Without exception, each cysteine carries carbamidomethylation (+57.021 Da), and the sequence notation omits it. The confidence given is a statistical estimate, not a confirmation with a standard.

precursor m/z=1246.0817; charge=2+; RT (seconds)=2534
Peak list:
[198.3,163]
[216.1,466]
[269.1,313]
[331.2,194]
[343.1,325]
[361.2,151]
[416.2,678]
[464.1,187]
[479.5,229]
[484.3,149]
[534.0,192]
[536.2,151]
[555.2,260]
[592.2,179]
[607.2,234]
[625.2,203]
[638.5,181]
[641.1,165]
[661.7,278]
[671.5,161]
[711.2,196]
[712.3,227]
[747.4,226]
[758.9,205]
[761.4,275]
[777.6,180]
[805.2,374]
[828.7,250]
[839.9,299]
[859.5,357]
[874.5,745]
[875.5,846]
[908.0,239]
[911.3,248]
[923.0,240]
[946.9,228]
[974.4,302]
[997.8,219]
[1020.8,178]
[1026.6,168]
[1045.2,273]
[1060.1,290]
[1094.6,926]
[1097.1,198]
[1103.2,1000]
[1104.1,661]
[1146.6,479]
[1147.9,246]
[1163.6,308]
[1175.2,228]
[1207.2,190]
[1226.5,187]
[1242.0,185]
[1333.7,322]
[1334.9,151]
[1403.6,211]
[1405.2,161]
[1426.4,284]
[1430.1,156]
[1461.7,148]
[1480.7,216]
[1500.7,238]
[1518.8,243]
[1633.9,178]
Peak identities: 331.2 is y(3), 874.5 is y(9), 1146.6 is y(12), 1403.6 is y(15), 1103.2 is y(24)^2, 216.1 is b(3), 859.5 is b(10), 974.4 is b(11), 1500.7 is y(17)-NH3, 269.1 is b(4)-H2O, 555.2 is b(7)-NH3, 712.3 is b(9)-H2O
Interpretation: GSAAPSTASEDGGAADTGNTAGQSVALK, 90%
PTMs: none
Cleavages seen: 8 of 27
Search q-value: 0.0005
Source protein: Large neutral amino acids transporter small subunit 2 (slc7a8a, E7EXU6)
Residues: 9-36
Organism: Danio rerio
Precursor neutral mass: 2490.149 Da

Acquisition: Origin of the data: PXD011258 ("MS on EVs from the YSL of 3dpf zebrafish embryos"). Material from Danio rerio was analysed. The enzyme used for digestion was trypsin. Instrument: LTQ Orbitrap; fragmentation: HCD. Fragments were measured at unit resolution, so match them within 0.5 m/z.